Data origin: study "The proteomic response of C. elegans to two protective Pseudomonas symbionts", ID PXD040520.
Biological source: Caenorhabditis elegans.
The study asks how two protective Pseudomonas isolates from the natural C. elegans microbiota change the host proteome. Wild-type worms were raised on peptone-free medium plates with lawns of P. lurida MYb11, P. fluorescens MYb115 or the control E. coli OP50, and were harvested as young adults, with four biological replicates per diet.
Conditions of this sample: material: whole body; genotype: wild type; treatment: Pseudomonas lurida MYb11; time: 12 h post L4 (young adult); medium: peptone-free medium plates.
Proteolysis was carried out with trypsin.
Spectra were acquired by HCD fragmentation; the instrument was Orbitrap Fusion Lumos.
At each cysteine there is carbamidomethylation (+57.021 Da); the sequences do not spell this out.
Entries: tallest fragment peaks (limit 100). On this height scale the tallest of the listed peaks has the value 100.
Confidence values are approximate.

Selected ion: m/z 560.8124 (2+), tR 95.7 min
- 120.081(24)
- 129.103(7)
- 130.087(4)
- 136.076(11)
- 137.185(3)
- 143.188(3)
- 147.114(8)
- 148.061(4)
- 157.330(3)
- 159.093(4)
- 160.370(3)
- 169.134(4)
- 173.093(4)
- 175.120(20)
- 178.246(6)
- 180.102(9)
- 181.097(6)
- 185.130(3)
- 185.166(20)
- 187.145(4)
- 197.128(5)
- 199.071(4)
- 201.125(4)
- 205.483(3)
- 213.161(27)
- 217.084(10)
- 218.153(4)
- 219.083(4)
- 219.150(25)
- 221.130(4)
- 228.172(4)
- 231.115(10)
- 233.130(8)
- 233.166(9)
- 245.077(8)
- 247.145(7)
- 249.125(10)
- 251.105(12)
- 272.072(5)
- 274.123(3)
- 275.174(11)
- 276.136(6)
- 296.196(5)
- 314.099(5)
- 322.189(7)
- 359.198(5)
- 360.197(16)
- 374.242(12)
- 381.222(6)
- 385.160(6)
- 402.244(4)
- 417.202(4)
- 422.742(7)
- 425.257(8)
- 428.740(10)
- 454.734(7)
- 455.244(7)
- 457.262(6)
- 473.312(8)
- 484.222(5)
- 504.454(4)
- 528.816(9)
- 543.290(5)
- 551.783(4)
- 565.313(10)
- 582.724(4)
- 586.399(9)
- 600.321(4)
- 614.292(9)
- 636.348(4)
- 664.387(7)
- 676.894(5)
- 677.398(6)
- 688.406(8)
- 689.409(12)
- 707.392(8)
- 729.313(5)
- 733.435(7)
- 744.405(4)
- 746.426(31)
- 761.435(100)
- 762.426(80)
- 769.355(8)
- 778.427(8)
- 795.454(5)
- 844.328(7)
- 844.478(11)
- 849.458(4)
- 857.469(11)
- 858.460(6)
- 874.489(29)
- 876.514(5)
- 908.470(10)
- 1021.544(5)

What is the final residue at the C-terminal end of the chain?
Lysine (K).

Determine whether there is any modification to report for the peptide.
Modifications to report: none.

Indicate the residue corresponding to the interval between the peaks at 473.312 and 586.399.
Difference 113.087, in line with leucine or isoleucine (L/I) (residue mass 113.084).

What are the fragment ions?
ion	m/z
y1	147.114
y2	218.153
y3	275.174
y4	374.242
y5	473.312
y6	586.399
y7	746.426
y8	874.489
y9	1021.544
b2	247.145
y1-H2O	129.103
y1-NH3	130.087
y2-NH3	201.125
y8-NH3	857.469
a2	219.150
immonium F	120.081

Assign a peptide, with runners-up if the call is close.
VFQCLVVGAK (prob. 99%)
Probably mixed in: VLM[+15.9949]PVYLNR, 2+, precursor 560.81. Ions: y1 175.120, b2 213.161, b3 360.197, y4 565.313, y5 664.387, y6 761.435, y7 908.470